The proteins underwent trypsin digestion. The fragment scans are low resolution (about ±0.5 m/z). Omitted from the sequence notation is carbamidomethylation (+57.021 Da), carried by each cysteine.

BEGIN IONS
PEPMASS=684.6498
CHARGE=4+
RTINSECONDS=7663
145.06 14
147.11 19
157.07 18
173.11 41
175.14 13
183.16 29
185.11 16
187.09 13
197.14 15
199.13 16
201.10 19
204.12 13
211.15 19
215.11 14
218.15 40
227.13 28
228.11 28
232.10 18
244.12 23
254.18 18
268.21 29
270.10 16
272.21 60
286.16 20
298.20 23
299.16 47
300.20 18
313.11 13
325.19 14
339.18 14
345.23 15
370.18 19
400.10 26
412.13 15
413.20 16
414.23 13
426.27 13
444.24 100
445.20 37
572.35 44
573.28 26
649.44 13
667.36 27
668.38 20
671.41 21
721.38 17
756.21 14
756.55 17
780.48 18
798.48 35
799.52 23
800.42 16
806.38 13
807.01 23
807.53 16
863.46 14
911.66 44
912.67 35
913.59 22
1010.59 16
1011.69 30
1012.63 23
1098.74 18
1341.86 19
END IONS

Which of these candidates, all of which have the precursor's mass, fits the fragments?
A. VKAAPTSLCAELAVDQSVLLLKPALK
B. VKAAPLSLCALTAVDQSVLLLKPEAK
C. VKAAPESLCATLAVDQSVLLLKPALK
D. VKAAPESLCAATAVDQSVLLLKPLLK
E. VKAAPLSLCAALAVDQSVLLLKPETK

Candidate B, VKAAPLSLCALTAVDQSVLLLKPEAK. Counting the matched b and y ions gives 6 for A, 18 for B, 7 for C, 14 for D and 10 for E.

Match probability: 99%
Matched peaks: 147.11 y1+ | 201.10 y2-NH3+ | 211.15 b2-NH3+ | 218.15 y2+ | 299.16 b3+ | 370.18 b4+ | 426.27 y4-H2O+ | 444.24 y4+ | 445.20 y4+ isotope | 572.35 y5+ | 667.36 b7+ | 756.21 y14++ or b15++ | 780.48 b8+ | 798.48 y7+ | 799.52 y7+ isotope | 806.38 y15++ | 863.46 b17++ or y16++ | 911.66 y8+ | 1010.59 y9+ | 1011.69 b10+ | 1012.63 b10+ isotope